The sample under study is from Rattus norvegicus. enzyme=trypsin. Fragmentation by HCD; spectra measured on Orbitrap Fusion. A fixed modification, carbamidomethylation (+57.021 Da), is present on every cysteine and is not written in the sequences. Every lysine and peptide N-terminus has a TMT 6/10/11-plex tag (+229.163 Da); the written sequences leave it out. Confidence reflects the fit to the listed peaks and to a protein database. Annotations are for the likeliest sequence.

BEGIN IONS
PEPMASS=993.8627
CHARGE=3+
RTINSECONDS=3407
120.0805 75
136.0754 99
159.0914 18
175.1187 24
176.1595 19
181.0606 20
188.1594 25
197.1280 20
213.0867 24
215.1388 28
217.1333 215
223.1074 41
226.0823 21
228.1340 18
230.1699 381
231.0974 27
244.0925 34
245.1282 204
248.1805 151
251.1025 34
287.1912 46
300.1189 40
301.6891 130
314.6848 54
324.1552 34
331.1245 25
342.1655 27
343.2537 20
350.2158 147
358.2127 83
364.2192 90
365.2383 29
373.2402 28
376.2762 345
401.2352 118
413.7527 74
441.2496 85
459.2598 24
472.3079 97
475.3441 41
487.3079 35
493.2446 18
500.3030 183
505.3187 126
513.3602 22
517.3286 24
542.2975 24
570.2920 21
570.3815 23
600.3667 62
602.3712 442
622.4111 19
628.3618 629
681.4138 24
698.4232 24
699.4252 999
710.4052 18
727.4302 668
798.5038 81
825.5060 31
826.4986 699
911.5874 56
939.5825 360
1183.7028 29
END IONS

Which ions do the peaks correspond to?
376.2762  y1 +K
505.3187  y2 +E
602.3712  y3 +P
301.6891  y3++
699.4252  y4 +P
350.2158  y4++
287.1912  b1 +G
401.2352  b2 +N
500.3030  b3 +V
628.3618  b4 +Q
727.4302  b5 +V
826.4986  b6 +V
939.5825  b7 +I
1183.7028  b9 +PF
487.3079  y2-H2O
681.4138  y4-H2O
710.4052  b5-NH3
373.2402  a2
472.3079  a3
600.3667  a4
798.5038  a6
911.5874  a7
197.1280  int. LT-H2O
213.0867  int. DP
215.1388  int. LT
217.1333  int. PF-CO
223.1074  int. SY-CO
228.1340  int. VQ
231.0974  int. TE
244.0925  int. QD
245.1282  int. PF
251.1025  int. SY
324.1552  int. PPE
331.1245  int. SQD
358.2127  int. IPF
459.2598  int. PFLT
120.0805  imm(F)
136.0754  imm(Y)
230.1699  cleaved tag

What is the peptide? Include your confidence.
1. GNVQVVIPFLTESYSSSQDPPEK, probability 99%